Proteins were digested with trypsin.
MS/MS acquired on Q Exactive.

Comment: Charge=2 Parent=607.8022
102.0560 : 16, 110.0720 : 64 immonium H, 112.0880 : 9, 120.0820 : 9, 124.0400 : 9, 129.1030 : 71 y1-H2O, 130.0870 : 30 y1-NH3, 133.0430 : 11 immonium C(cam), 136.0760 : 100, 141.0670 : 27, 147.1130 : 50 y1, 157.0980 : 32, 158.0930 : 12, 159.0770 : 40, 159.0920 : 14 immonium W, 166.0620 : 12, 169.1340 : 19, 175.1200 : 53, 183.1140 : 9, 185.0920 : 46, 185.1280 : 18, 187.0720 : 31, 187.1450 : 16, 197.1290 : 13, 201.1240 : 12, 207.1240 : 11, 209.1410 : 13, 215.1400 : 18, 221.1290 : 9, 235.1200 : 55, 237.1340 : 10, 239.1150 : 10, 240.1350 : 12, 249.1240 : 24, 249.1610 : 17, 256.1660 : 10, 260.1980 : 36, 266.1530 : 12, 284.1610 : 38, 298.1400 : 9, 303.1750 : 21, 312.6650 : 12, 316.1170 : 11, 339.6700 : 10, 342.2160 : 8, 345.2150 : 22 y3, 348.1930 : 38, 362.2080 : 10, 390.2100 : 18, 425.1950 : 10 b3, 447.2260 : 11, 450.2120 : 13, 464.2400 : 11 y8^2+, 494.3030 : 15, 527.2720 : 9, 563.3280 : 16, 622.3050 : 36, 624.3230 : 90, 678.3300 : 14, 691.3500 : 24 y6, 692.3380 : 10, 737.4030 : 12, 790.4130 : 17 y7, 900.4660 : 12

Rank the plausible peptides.
1. WTHVSVC[+57.0215]PTK 0.99